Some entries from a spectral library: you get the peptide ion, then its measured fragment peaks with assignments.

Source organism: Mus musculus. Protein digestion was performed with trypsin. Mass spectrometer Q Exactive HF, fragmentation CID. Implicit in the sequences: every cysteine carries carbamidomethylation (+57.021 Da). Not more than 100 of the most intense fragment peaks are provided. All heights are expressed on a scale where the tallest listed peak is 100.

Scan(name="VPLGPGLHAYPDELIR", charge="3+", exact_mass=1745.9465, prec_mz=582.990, ms2=[(742.411,100,"y6"),(1437.754,98,"y13"),(1647.886,76,"y15"),(1550.835,58,"y14"),(976.513,37,"y8"),(905.477,36,"y7"),(1380.724,34,"y12"),(1647.906,27),(824.955,20),(1113.570,20,"y9"),(530.330,19,"y4"),(645.356,18,"y5"),(557.289,17,"y9 2+"),(771.448,17,"b8"),(672.381,16),(535.324,15,"int(PLGPGL)"),(462.249,12),(507.329,11),(696.349,9),(1649.889,9),(1419.739,9,"y13-H2O"),(672.384,8),(533.278,8),(1559.815,7),(439.748,7),(634.389,7,"b7"),(724.394,7,"y6-H2O"),(750.374,6),(297.192,6),(534.288,6),(1532.816,6,"y14-H2O"),(937.449,6),(642.335,6,"y11 2+"),(354.155,5),(842.489,5,"b9"),(742.439,5),(809.429,5),(780.414,5),(405.219,5),(405.232,5),(609.320,5,"b12 2+"),(668.351,5),(376.148,4,"int(YPD)"),(745.428,4),(453.748,4),(401.290,4,"y3"),(1225.660,4),(410.276,4),(455.217,4,"int(PDEL)"),(642.357,4),(644.391,4),(342.125,4),(468.247,4),(881.402,3),(503.777,3),(854.410,3),(326.191,3),(600.251,3),(507.292,3),(724.418,3),(453.240,3,"y7 2+"),(551.281,3),(689.370,3),(512.325,3),(681.865,3,"y12-H2O 2+"),(547.337,3),(285.188,3),(726.393,3),(715.422,3),(711.872,3),(718.374,3),(575.778,3),(354.160,3),(842.477,3),(372.235,2),(323.244,2),(318.183,2),(423.701,2),(668.376,2),(555.293,2),(655.341,2),(767.388,2),(268.161,2),(618.375,2),(422.760,2),(491.264,2),(331.181,2),(547.802,2),(791.418,2),(505.281,2),(685.345,2),(699.409,2),(733.354,2),(476.260,2,"int(PGLHA)"),(616.835,2),(888.461,2),(592.258,2),(293.155,2),(752.371,2),(368.256,2)])
Estimated probability: 0.99

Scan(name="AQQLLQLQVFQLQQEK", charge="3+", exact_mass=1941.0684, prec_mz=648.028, ms2=[(920.486,100,"y7"),(773.417,66,"y6"),(1019.553,51,"y8"),(645.360,43,"y5"),(554.331,27,"b5"),(682.387,26,"b6"),(532.273,25,"y4"),(726.332,23),(1004.559,23),(868.427,19),(465.281,19),(923.536,18,"b8"),(563.278,18),(796.471,17),(628.361,16),(567.316,16),(951.544,16),(421.792,16),(328.159,15,"b3"),(614.012,15),(341.693,14),(461.253,14),(678.420,14),(522.610,14),(522.910,14),(585.222,14),(243.094,14),(1148.592,14),(588.682,14),(453.754,14),(628.651,14),(364.143,13),(739.360,13),(499.209,13),(906.415,13),(596.297,13),(499.286,12),(459.147,12),(553.183,12),(642.742,12),(744.406,12),(492.774,12),(340.159,12),(472.279,12),(655.301,12),(769.434,12),(469.778,12),(509.267,12),(437.217,12),(662.350,11),(783.423,11),(1131.497,11),(498.265,11,"int(QLQQ)"),(511.806,11),(662.253,11),(505.262,11),(450.703,11),(515.276,11),(639.789,11),(682.444,11),(721.309,11),(985.467,11),(639.761,11),(1022.595,11,"b9"),(375.200,11,"int(QVF)"),(426.257,11),(683.410,11),(1148.628,10),(532.240,10),(650.347,10),(944.376,10),(728.391,10),(1014.489,10),(620.839,10),(1147.613,10,"y9"),(344.162,10),(789.873,10),(873.920,10),(366.177,9),(427.221,9),(422.231,9),(517.299,9),(681.372,9),(706.364,9),(791.453,9),(795.464,9,"b7"),(837.909,9),(834.461,9),(1198.576,9),(680.378,9),(702.375,9),(784.394,9),(930.058,9),(417.213,9),(677.863,9),(751.427,9,"y12 2+"),(783.384,9),(742.344,9),(667.280,9),(696.298,9)])
Estimated probability: 0.99

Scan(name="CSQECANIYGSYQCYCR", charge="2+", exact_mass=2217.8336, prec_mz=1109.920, ms2=[(2218.074,100),(628.203,66),(1093.420,64,"y8"),(719.215,49,"b6-NH3"),(2221.004,48),(1256.485,39,"y9"),(944.321,35),(648.175,32,"b5-NH3"),(831.239,32),(488.144,27,"b4-NH3"),(1036.403,25,"y7"),(787.299,24),(658.245,22,"y4"),(949.367,21,"y6"),(557.169,21),(498.212,20,"y3"),(2216.984,19),(849.253,16),(962.329,15),(505.171,15,"b4"),(2198.799,14),(786.306,13,"y5"),(2203.037,10),(927.297,9),(1859.714,9),(2217.784,9),(865.839,8),(701.202,8),(866.353,8),(1499.615,7),(660.250,7),(930.353,7),(359.099,6,"b3-NH3"),(1125.392,6),(1076.402,6,"y8-NH3"),(335.144,6),(2115.997,5),(490.149,5),(341.093,4),(359.110,4),(736.375,4),(837.420,4),(362.110,4),(1369.572,4,"y10"),(951.999,3),(813.218,3),(1570.645,3),(948.332,3),(900.315,3),(929.296,3),(963.364,3,"b8"),(430.176,3),(1182.437,3),(901.468,3),(916.308,3),(620.182,2),(2222.293,2),(804.227,2),(856.839,2),(610.184,2),(1056.520,2),(822.252,2),(916.347,2),(569.201,2),(361.118,2,"int(ECA)"),(985.886,2),(539.162,2),(1005.492,2),(345.138,2,"int(SQE)"),(697.297,2),(1270.486,2,"b11"),(908.982,2),(631.174,2),(344.103,2),(944.918,2),(1070.493,2),(982.475,2),(1078.389,2),(488.164,2),(1095.510,2),(845.872,1),(898.315,1),(630.164,1),(334.171,1),(586.230,1),(1252.455,1),(1260.505,1),(490.131,1),(937.399,1),(952.394,1),(964.298,1),(994.909,1),(1183.402,1),(313.155,1),(759.277,1),(821.261,1),(522.128,1),(1105.201,1),(947.316,1),(1041.003,1)])
Estimated probability: 0.99